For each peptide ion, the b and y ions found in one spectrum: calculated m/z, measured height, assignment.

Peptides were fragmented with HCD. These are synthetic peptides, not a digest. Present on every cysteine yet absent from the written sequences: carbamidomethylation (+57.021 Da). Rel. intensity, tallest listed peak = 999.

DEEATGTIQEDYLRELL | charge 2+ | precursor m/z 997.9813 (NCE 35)
132.102 40 y1
245.077 999 b2
245.186 40 y2
374.119 739 b3
445.157 250 b4
530.330 280 y4
546.204 100 b5
603.226 30 b6
643.414 160 y5
704.273 50 b7
806.477 430 y6
817.357 10 b8
921.504 240 y7
1050.547 300 y8
1178.605 549 y9
1291.689 310 y10
1392.737 180 y11
1449.758 480 y12
1550.806 280 y13
1621.843 90 y14

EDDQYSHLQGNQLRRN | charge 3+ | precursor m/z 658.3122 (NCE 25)
133.061 90 y1
245.077 70 b2
360.104 40 b3
429.239 80 y7²⁺
488.162 90 b4
493.268 190 y8²⁺
549.810 190 y9²⁺
618.339 410 y10²⁺
651.226 60 b5
661.855 999 y11²⁺
743.387 819 y12²⁺
807.416 210 y13²⁺
864.930 320 y14²⁺
875.317 30 b7
922.443 70 y15²⁺

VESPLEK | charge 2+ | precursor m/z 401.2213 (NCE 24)
147.113 50 y1
229.118 599 b2
243.650 20 y4²⁺
276.155 120 y2
287.166 10 y5²⁺
316.150 120 b3
389.239 50 y3
486.292 400 y4
573.324 999 y5
702.367 480 y6

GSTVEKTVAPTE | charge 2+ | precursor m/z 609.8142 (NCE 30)
145.061 10 b2
148.060 180 y1
246.108 40 b3
249.108 220 y2
345.177 60 b4
346.161 999 y3
417.198 250 y4
437.237 10 b9²⁺
474.219 60 b5
485.764 10 b10²⁺
536.288 10 b11²⁺
602.314 40 b6
703.362 80 b7
745.409 70 y7
802.430 120 b8
873.468 519 b9
874.452 370 y8
973.520 70 y9
1071.568 30 b11

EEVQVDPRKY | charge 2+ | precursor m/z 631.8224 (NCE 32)
259.092 210 b2
310.176 10 y2
358.161 30 b3
453.246 30 y7²⁺
486.219 20 b4
502.780 60 y8²⁺
563.330 999 y4
567.301 20 y9²⁺
678.357 50 y5
777.425 80 y6
905.484 120 y7
1004.552 50 y8

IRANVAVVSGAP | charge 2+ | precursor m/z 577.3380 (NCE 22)
116.071 989 y1
187.108 110 y2
244.129 60 y3
331.161 90 y4
362.727 60 b7²⁺
412.261 250 b8²⁺
430.230 50 y5
455.777 60 b9²⁺
484.288 220 b10²⁺
519.806 579 b11²⁺
554.341 20 b5
625.378 40 b6
724.446 210 b7
823.515 200 b8
910.547 90 b9
967.568 170 b10
1038.605 999 b11

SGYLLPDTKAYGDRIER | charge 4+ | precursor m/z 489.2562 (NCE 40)
145.061 150 b2
175.119 410 y1
287.177 100 y4²⁺
304.162 30 y2
308.124 210 b3
327.170 30 y8³⁺
369.868 30 y9³⁺
373.201 50 y6²⁺
403.551 70 y10³⁺
417.246 110 y3
421.208 30 b4
441.893 50 y11³⁺
454.733 160 y7²⁺
474.244 490 y12³⁺
490.251 609 y8²⁺
511.939 20 y13³⁺
513.260 40 b14³⁺
554.299 250 y9²⁺
573.347 120 y4
604.823 999 y10²⁺
662.336 589 y11²⁺
710.863 829 y12²⁺
745.395 30 y6
767.405 80 y13²⁺
823.947 20 y14²⁺
890.449 20 b16²⁺
908.458 20 y7
979.496 30 y8

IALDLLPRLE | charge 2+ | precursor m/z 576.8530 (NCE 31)
185.128 549 b2
298.213 60 b3
413.239 290 b4
417.246 30 y3
484.792 10 y8²⁺
514.298 999 y4
526.324 150 b5
627.382 430 y5
639.408 20 b6
740.466 380 y6
855.493 599 y7
968.578 519 y8
1039.615 220 y9

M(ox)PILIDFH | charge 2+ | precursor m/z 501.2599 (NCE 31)
156.077 999 y1
245.095 190 b2
303.145 869 y2
358.180 340 b3
418.172 500 y3
427.742 140 y7²⁺
471.264 80 b4
531.256 410 y4
644.340 519 y5
699.375 100 b6
757.424 230 y6
854.477 160 y7

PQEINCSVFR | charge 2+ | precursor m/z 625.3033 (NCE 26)
175.119 60 y1
226.119 559 b2
322.187 80 y2
355.161 330 b3
421.256 30 y3
468.245 140 b4
508.288 90 y4
576.777 140 y9²⁺
582.288 50 b5
668.318 130 y5
742.319 20 b6
782.361 430 y6
895.445 370 y7
928.419 20 b8
1024.488 999 y8
1075.488 20 b9
1152.547 160 y9

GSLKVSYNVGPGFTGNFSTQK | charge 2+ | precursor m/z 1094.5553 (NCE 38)
147.113 270 y1
258.145 490 b3
275.171 230 y2
376.219 370 y3
386.240 200 b4
463.251 539 y4
485.308 999 b5
572.340 210 b6
610.320 370 y5
724.362 270 y6
735.404 80 b7
781.384 559 y7
882.432 470 y8
1029.500 170 y9
1086.521 90 y10
1183.574 400 y11
1240.596 519 y12
1339.664 110 y13

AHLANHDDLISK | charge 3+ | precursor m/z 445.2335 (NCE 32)
147.113 280 y1
209.103 999 b2
234.145 589 y2
322.187 200 b3
322.667 40 b6²⁺
347.229 90 y3
380.180 70 b7²⁺
393.224 50 b4
414.217 150 y7²⁺
437.694 699 b8²⁺
460.313 100 y4
471.238 100 y8²⁺
494.236 170 b9²⁺
506.757 140 y9²⁺
507.267 160 b5
550.778 10 b10²⁺
563.299 240 y10²⁺
575.340 120 y5
594.294 40 b11²⁺
631.828 20 y11²⁺
690.367 190 y6
827.426 60 y7
874.380 80 b8
941.469 40 y8
987.464 90 b9
1012.506 30 y9
1100.548 10 b10